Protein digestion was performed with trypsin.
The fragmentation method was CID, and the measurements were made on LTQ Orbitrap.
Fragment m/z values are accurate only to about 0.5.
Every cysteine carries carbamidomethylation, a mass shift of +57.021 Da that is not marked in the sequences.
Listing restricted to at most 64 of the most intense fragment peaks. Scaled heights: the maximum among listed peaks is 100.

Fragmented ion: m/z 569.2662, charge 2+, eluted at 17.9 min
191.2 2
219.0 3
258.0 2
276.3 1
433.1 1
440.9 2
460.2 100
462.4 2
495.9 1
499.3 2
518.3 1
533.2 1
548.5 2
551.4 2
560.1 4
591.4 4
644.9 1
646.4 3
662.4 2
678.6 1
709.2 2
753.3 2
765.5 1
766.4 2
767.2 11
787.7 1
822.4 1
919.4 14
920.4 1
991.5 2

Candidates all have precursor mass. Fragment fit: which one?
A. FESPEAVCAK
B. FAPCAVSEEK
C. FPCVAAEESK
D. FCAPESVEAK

Candidate B, FAPCAVSEEK. Matched b and y ion counts: 4 for A, 10 for B, 3 for C and 5 for D.

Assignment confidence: 99%
Fragment assignments:
  460.2 y8^2
  919.4 y8
  591.4 y5
  219.0 b2
  646.4 b6
  191.2 a2
  920.4 y8+i